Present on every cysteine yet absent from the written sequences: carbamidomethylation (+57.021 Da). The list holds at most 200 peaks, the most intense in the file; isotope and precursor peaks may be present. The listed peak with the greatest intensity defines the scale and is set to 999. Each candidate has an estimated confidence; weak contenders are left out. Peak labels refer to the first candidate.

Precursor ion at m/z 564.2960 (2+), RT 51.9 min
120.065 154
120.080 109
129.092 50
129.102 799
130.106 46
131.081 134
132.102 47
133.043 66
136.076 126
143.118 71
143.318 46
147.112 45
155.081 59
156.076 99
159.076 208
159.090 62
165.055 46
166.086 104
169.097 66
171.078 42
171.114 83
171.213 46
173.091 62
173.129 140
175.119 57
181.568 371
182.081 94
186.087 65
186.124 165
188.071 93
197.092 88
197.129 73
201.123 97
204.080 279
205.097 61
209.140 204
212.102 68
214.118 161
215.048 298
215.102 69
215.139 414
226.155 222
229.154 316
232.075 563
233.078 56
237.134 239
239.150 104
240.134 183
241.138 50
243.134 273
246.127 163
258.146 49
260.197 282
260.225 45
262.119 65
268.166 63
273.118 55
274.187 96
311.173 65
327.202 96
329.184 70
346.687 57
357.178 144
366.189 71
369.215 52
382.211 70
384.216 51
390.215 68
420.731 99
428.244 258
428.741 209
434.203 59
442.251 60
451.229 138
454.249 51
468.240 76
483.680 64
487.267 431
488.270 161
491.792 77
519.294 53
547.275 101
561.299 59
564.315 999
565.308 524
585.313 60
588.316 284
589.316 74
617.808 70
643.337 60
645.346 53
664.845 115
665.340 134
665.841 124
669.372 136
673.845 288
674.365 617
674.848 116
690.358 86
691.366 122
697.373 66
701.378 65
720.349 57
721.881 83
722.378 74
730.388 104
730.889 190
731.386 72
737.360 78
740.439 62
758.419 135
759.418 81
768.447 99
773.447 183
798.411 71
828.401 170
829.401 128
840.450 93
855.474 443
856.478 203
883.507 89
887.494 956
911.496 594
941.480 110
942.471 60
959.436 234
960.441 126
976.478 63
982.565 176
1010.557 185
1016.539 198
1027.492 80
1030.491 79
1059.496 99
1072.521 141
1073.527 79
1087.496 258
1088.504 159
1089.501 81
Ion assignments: y1 +W (205.10), y2 +G (262.12), y3 +K (390.22), y4 +P (487.27), y5 +T (588.32), y7 +GI (758.42), y8 +P (855.47), y8++ (428.24), b2 +SA (159.08), b3 +N (273.12), a2 (131.08), immonium W (159.09), y4 iso1 (488.27), y5 iso1 (589.32), y7 iso1 (759.42), y8 iso1 (856.48)
Likeliest peptide: SANPGITPKGW 90%
Modifications: none
Precursor mass error: +0.3 ppm
Species: Homo sapiens
Neutral mass: 1126.577 Da
Order not fixed by the main ion series: S1-A2, G5-I6

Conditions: The origin of the sample is Homo sapiens. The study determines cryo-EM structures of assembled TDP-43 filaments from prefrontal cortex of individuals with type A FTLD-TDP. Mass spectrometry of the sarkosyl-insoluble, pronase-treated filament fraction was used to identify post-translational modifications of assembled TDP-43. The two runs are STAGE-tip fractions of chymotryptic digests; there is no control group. Proteins were proteolysed with chymotrypsin. Data were collected with HCD fragmentation on Orbitrap Eclipse.